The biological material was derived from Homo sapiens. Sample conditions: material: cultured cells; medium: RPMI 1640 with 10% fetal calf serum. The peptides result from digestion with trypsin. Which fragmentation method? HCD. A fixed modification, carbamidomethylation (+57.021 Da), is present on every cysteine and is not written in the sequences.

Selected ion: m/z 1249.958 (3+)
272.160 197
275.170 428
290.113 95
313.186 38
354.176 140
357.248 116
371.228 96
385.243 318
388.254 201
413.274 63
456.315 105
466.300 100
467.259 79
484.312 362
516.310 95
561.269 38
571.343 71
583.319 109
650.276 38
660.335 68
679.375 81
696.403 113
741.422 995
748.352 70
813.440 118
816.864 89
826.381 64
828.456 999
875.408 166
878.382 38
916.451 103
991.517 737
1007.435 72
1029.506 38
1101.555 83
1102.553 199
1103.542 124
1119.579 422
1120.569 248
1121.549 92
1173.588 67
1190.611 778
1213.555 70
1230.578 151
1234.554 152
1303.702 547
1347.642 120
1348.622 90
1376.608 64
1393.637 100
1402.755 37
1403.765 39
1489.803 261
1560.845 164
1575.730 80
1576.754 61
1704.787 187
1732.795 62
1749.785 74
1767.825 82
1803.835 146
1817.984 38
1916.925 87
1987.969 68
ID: ASLLVSNQN(+0.98)GNMYTSSVYGSLASVLAQYSPQQLAGK - strong, 90%; else ASLLVSNQNGN(+0.98)MYTSSVYGSLASVLAQYSPQQLAGK - very weak, 10%
PTMs: deamidation on N9
Calculated monoisotopic mass: 3746.8462 Da
Bonds covered: 21 of 35
Protein: Hydroxymethylglutaryl-CoA synthase, cytoplasmic (HMGCS1, Q01581)
Residues: 333-368
Taxon: Homo sapiens
Explained peaks, taking the likeliest candidate:
* 828.46 = y8
* 741.42 = y7
* 1190.61 = y11
* 991.52 = y9
* 1303.70 = y12
* 275.17 = y3
* 1119.58 = y10
* 484.31 = b5
* 385.24 = b4
* 1489.80 = y14
* 388.25 = y4
* 1102.55 = y10-NH3
* 272.16 = b3
* 1560.85 = y15
* 1230.58 = b12
* 354.18 = internal-PQQ
* 813.44 = b8
* 357.25 = a4
* 456.32 = a5
* 466.30 = b5-H2O
* 1393.64 = b13
* 371.23 = y4-NH3
* 516.31 = y5
* 1101.56 = y10-H2O
* 1767.83 = b17
* 467.26 = internal-PQQL
* 571.34 = b6
* 1213.56 = b12-NH3
* 1173.59 = y11-NH3
* 1376.61 = b13-NH3
* 413.27 = internal-SLLV
* 1403.77 = y13+i
* 313.19 = internal-LAQ
* 1817.98 = y18
* 1402.76 = y13